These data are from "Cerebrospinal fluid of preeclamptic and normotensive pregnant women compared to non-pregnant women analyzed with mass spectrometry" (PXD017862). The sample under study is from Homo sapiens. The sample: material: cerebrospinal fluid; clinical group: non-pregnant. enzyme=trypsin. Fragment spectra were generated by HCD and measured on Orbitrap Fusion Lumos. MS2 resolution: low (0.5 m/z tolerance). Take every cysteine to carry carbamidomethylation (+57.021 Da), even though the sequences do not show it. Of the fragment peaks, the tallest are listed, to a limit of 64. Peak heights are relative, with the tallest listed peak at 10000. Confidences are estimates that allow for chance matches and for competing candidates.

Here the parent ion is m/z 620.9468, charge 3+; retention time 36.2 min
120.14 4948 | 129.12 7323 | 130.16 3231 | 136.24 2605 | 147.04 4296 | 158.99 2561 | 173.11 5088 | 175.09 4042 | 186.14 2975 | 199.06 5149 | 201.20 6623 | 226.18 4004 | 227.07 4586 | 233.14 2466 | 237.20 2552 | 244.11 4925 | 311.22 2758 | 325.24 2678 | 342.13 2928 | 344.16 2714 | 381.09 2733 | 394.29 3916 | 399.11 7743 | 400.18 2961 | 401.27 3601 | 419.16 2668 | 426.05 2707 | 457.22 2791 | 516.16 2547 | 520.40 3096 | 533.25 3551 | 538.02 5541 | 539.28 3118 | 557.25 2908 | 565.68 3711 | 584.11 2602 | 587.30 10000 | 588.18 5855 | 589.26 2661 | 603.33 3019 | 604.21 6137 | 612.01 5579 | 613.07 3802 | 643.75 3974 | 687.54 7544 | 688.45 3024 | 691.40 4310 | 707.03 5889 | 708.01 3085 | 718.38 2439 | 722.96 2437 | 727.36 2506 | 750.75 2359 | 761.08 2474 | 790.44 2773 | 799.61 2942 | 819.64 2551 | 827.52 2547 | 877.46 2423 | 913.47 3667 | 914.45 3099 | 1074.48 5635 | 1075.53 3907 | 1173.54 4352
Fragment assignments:
| m/z | ion |
|---|---|
| 147.04 | y1 +K |
| 827.52 | y7 |
| 1074.48 | y9 +CS |
| 538.02 | y9++ |
| 1173.54 | y10 +V |
| 587.30 | y10++ |
| 643.75 | y11++ +I |
| 687.54 | y12++ +S |
| 722.96 | y13++ +A |
| 394.29 | b8++ |
| 129.12 | y1-H2O |
| 342.13 | b3-H2O |
| 557.25 | b6-H2O |
| 1075.53 | y9 isotope |
Plausible peptides:
1. EDDGASIVCSVN(+0.98)HESLK (moderate)